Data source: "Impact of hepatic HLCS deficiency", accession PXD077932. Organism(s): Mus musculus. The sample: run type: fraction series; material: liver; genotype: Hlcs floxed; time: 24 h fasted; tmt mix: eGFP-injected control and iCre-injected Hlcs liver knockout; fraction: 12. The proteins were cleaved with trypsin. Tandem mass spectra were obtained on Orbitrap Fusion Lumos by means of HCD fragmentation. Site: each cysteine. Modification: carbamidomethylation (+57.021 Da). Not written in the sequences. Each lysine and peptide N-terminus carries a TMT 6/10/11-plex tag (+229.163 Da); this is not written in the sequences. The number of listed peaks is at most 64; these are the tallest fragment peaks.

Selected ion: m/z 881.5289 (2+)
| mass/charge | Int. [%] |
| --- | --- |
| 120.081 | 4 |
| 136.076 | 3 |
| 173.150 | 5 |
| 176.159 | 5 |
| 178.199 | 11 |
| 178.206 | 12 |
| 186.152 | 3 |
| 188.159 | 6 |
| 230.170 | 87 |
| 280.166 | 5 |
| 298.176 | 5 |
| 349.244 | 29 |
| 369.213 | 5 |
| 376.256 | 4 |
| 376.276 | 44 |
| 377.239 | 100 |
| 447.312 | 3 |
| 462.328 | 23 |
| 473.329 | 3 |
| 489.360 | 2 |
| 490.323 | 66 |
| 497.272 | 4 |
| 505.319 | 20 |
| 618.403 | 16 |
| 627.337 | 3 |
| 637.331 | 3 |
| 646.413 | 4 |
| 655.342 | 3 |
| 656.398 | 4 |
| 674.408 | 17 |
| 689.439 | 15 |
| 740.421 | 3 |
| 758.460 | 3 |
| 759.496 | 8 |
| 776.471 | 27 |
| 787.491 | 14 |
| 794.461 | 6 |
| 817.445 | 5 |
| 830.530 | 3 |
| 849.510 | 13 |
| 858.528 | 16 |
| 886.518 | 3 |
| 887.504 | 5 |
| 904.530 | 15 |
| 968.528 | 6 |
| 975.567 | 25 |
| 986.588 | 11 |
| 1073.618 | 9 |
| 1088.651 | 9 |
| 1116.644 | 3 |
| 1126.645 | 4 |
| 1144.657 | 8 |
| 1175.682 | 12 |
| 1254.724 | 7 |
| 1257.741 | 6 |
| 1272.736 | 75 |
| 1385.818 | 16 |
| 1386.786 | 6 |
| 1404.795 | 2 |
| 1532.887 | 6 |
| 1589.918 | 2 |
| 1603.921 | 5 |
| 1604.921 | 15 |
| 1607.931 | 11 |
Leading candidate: FLPSLAQSALEK
Confidence: almost certain
Elemental formula: C76[13C]8H138N16[15N]2O22; Mass error: -0.5 ppm; Matched intensity: 84%; Cleavages seen: 11 of 11; Protein match: von Willebrand factor A domain-containing protein 8 (Vwa8, Q8CC88); Protein positions: 688-699; Organism: Mus musculus; Order not shown by the fragments: none
Peak identities:
- b1, 377.239
- intact tag, 230.170
- y10, 1272.736
- b2, 490.323
- y1, 376.276
- a1, 349.244
- y5, 776.471
- y7, 975.567
- a2, 462.328
- y2, 505.319
- b4, 674.408
- y3, 618.403
- b6, 858.528
- y11, 1385.818
- y4, 689.439
- y6, 904.530
- b5, 787.491
- y9, 1175.682
- b7, 986.588
- b8, 1073.618
- y8, 1088.651
- a5, 759.496
- b9, 1144.657
- y10-18, 1254.724
- b11, 1386.786
- b10, 1257.741
- LPS internal, 298.176
- PSLA internal, 369.213
- y6-17, 887.504
- LPS-18 internal, 280.166
- Imm-F, 120.081
- PSLAQ internal, 497.272
- a4, 646.413
- b4-18, 656.398
- b9-18, 1126.645
- y6-18, 886.518
- y5-18, 758.460
- a6, 830.530